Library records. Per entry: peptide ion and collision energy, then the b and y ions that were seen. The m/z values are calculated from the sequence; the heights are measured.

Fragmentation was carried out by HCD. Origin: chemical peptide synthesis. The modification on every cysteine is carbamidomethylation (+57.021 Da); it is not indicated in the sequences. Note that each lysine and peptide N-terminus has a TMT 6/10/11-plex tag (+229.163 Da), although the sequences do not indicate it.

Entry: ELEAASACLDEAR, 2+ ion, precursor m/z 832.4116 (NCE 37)
175.119 = 58 y1
246.156 = 79 y2
359.213 = 92 b1
375.199 = 100 y3
472.297 = 36 b2
490.226 = 9 y4
601.339 = 70 b3
603.310 = 7 y5
672.377 = 49 b4
743.414 = 47 b5
763.340 = 7 y6
830.446 = 35 b6
834.377 = 11 y7
901.483 = 25 b7
921.409 = 19 y8
992.447 = 21 y9
1061.513 = 21 b8
1063.484 = 41 y10
1192.526 = 26 y11
1289.625 = 23 b10
1305.610 = 34 y12
1418.667 = 8 b11
1489.704 = 10 b12

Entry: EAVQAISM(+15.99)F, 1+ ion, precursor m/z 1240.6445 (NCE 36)
313.122 = 1 y2
359.213 = 30 b1
400.154 = 1 y3
430.250 = 59 b2
529.318 = 58 b3
657.377 = 100 b4
728.414 = 71 b5
841.498 = 21 b6
928.530 = 8 b7

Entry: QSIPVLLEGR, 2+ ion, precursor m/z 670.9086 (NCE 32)
175.119 = 46 y1
232.140 = 97 y2
358.229 = 55 b1
361.183 = 6 y3
445.261 = 59 b2
474.267 = 7 y4
558.345 = 99 b3
587.351 = 7 y5
655.398 = 5 b4
686.420 = 3 y6
754.466 = 50 b5
783.472 = 100 y7
867.550 = 46 b6
896.556 = 16 y8
980.634 = 19 b7
983.588 = 63 y9
1109.677 = 30 b8

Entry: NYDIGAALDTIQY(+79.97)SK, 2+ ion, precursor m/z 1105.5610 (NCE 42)
344.213 = 40 b1
376.276 = 33 y1
463.308 = 22 y2
507.276 = 13 b2
622.303 = 100 b3
706.337 = 10 y3
735.387 = 16 b4
792.409 = 22 b5
863.446 = 19 b6
934.483 = 14 b7
947.480 = 5 y5
1048.528 = 8 y6
1162.594 = 13 b9
1263.642 = 6 b10
1347.676 = 3 y9

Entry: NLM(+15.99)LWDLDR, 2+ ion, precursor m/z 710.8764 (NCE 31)
175.119 = 100 y1
290.146 = 5 y2
344.213 = 20 b1
403.230 = 93 y3
457.297 = 17 b2
518.257 = 5 y4
604.333 = 10 b3
704.336 = 8 y5
717.417 = 15 b4
817.420 = 5 y6
903.496 = 7 b5
1018.523 = 25 b6
1077.540 = 4 y8
1131.607 = 3 b7
1246.634 = 14 b8

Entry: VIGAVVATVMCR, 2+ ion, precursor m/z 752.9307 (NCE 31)
175.119 = 33 y1
329.239 = 100 b1
335.150 = 3 y2
442.323 = 45 b2
466.190 = 5 y3
499.344 = 15 b3
565.258 = 4 y4
570.381 = 22 b4
666.306 = 8 y5
669.450 = 29 b5
737.343 = 14 y6
768.518 = 26 b6
836.412 = 18 y7
839.555 = 12 b7
935.480 = 14 y8
940.603 = 9 b8
1006.517 = 8 y9
1039.671 = 2 b9
1063.539 = 45 y10
1170.712 = 5 b10
1176.623 = 53 y11
1330.742 = 3 b11